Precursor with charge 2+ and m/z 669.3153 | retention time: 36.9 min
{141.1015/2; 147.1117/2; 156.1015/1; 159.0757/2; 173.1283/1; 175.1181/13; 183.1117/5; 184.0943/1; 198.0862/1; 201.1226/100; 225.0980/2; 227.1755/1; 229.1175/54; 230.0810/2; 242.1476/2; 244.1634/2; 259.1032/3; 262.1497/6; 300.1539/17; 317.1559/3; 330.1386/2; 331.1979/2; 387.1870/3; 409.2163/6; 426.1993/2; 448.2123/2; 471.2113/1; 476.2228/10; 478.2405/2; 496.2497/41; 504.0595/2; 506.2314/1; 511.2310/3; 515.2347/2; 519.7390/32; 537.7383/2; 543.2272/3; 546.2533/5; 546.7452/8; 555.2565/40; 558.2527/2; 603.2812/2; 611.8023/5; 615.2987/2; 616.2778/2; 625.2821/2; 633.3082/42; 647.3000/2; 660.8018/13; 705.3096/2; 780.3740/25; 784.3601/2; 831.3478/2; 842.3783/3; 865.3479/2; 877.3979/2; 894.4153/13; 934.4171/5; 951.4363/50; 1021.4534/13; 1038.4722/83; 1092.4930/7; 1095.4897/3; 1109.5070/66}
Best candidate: DLASGNFHSFSR (prob. 99%)
Mods: none; Elemental formula: C58H84N18O19; Calculated monoisotopic mass: 1336.6160 Da; Mass error: +0.0 ppm
Matched peaks:
ion	m/z
int AS	159.0757
y1	175.1181
a2	201.1226
int HS	225.0980
b2	229.1175
int SGN	259.1032
y2	262.1497
b3	300.1539
int ASGN	330.1386
b4	387.1870
y3	409.2163
b5-H2O	426.1993
y8++	476.2228
y4-H2O	478.2405
y4	496.2497
y9-NH3++	511.2310
y9++	519.7390
y10-H2O++	546.2533
y10-NH3++	546.7452
y10++	555.2565
b6	558.2527
y11-NH3++	603.2812
y11++	611.8023
y5-H2O	615.2987
y5-NH3	616.2778
y5	633.3082
p-NH3++	660.8018
b7	705.3096
y6	780.3740
b8	842.3783
y7-NH3	877.3979
y7	894.4153
y8-NH3	934.4171
y8	951.4363
y9-NH3	1021.4534
y9	1038.4722
y10	1109.5070

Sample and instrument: Sample: Arabidopsis thaliana. The proteins were cleaved with trypsin.